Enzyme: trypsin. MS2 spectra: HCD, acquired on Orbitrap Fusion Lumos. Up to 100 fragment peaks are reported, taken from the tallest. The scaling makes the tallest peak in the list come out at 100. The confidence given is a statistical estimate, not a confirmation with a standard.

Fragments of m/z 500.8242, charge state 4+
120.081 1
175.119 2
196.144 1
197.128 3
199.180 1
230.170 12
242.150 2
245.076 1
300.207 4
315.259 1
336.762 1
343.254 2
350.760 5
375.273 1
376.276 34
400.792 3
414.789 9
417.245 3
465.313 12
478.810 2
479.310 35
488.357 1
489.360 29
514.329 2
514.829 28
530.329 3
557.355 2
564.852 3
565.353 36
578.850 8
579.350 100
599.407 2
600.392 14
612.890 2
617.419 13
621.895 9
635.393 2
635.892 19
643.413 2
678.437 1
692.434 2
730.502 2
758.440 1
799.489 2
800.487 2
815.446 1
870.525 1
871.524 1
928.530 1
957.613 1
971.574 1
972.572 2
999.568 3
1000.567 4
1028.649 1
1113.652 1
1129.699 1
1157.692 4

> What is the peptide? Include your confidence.
[TMT6plex]-LK[TMT6plex]QEAELLQLK[TMT6plex] [99%]

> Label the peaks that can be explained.
intact tag at 230.170, internal LQ at 242.150, a1 at 315.259, b1 at 343.254, b2^2 at 350.760, y1 at 376.276, b3^2 at 414.789, b4^2 at 479.310, y2 at 489.360, b5^2 at 514.829, b6^2 at 579.350, y3-18 at 599.407, y3-17 at 600.392, y3 at 617.419, b7^2 at 635.892, b8^2 at 692.434, y4 at 730.502, b4 at 957.613, b5 at 1028.649, a6 at 1129.699, b6 at 1157.692

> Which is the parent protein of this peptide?
Plectin (A0A8D0NHE9), residues 3224 to 3234; number of other genes with the same peptide: 25.

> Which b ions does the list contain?
b1, b2, b3, b4, b5, b6, b7 and b8.

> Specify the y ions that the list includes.
y1, y2, y3 and y4.

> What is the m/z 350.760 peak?
Peak at m/z 350.760, assigned b2^2: the first 2 residues (LK), charge 2+.